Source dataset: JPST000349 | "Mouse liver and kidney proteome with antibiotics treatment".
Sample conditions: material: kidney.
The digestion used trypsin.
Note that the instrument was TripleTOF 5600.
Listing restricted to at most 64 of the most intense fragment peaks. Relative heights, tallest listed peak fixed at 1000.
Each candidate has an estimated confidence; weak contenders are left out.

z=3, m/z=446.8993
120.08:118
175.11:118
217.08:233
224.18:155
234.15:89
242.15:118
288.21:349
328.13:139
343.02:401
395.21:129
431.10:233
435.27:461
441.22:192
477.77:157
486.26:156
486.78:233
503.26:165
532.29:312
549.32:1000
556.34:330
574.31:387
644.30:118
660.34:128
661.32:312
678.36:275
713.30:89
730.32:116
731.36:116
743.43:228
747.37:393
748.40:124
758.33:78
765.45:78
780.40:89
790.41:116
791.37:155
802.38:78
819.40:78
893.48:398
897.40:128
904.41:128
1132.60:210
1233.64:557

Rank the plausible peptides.
* KIC(+57.02)TASENFLR - very high

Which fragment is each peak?
  549.32 y4
  435.27 y3
  747.37 y6-18
  574.31 b5
  288.21 y2
  661.32 y5-17
  532.29 y4-17
  678.36 y5
  441.22 prec-17^3
  503.26 b4
  660.34 y5-18
  904.41 b8
  644.30 b6-17
  819.40 y7-17